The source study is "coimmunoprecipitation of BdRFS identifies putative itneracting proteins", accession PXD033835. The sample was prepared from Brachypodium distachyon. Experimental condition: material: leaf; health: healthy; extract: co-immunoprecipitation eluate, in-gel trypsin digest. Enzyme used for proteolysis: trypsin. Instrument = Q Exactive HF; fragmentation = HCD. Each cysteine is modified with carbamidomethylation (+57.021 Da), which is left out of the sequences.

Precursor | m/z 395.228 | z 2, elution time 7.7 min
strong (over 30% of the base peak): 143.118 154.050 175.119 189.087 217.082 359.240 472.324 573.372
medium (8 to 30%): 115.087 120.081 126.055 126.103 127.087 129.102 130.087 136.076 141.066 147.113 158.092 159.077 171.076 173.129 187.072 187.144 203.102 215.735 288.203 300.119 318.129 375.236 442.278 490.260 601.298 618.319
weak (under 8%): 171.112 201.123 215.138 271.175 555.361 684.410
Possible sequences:
- SETLAIR (prob. 99%)
Chemical formula: C33H60N10O12
Matched intensity: 57%
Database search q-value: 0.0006
Precursor neutral mass: 788.441 Da
Peak labels:
- 158.092: y1-17
- 175.119: y1
- 187.144: int(TL-28)
- 189.087: a2
- 215.138: int(TL)
- 217.082: b2
- 271.175: y2-17
- 288.203: y2
- 300.119: b3-18
- 318.129: b3
- 359.240: y3
- 472.324: y4
- 555.361: y5-18
- 573.372: y5
- 684.410: y6-18